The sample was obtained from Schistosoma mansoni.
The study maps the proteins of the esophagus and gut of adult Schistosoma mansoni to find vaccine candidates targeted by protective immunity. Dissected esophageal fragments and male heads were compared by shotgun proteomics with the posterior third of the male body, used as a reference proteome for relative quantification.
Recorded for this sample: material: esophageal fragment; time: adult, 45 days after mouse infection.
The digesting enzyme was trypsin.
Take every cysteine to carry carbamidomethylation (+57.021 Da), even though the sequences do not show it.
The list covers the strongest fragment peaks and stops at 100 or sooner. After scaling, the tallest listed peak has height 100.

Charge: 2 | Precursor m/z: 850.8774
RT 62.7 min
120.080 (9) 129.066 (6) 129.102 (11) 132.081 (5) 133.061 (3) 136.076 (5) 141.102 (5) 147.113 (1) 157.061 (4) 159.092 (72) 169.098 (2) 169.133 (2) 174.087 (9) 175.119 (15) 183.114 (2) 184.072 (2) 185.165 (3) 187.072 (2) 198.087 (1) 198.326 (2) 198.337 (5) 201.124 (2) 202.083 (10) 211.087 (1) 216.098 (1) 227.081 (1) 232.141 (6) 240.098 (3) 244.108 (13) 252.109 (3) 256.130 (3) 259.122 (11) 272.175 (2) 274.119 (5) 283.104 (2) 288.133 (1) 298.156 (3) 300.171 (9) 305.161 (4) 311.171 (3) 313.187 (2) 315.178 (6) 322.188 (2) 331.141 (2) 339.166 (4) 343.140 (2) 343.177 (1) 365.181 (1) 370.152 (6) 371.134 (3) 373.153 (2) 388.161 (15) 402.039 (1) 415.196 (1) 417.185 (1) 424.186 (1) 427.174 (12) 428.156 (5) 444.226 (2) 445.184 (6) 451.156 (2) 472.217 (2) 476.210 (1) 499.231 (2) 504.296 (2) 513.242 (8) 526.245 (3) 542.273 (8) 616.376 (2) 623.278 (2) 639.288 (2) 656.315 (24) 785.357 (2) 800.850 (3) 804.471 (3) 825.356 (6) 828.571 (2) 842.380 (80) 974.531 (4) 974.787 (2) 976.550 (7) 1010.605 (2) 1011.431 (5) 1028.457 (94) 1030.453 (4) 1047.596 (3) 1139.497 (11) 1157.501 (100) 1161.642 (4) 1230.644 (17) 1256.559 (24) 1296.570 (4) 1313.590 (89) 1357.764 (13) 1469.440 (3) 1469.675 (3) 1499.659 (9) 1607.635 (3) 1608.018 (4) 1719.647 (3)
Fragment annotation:
175.119 → y(1)
322.188 → y(2)
542.273 → y(4)
656.315 → y(5)
785.357 → y(6)
842.380 → y(7)
1028.457 → y(8)
1157.501 → y(9)
1256.559 → y(10)
1313.590 → y(11)
1499.659 → y(12)
202.083 → b(2)
388.161 → b(3)
445.184 → b(4)
305.161 → y(2)-NH3
639.288 → y(5)-NH3
825.356 → y(7)-NH3
1011.431 → y(8)-NH3
1139.497 → y(9)-H2O
1296.570 → y(11)-NH3
184.072 → b(2)-H2O
370.152 → b(3)-H2O
371.134 → b(3)-NH3
427.174 → b(4)-H2O
428.156 → b(4)-NH3
526.245 → b(5)-H2O
174.087 → a(2)
417.185 → a(4)
187.072 → int GE
244.108 → int WG
274.119 → int SW
331.141 → int SWG
343.177 → int WGV
373.153 → int EWG
415.196 → int VEW
472.217 → int WGVE
120.080 → Imm-F
136.076 → Imm-Y
159.092 → Imm-W
Top hit: NSWGVEWGENGYFR, 0.99
Chemical formula: C78H101N21O23
Monoisotopic mass: 1699.7379 Da
Mass error: +1.4 ppm
Explained intensity: 75%
Bonds covered: 11 of 13
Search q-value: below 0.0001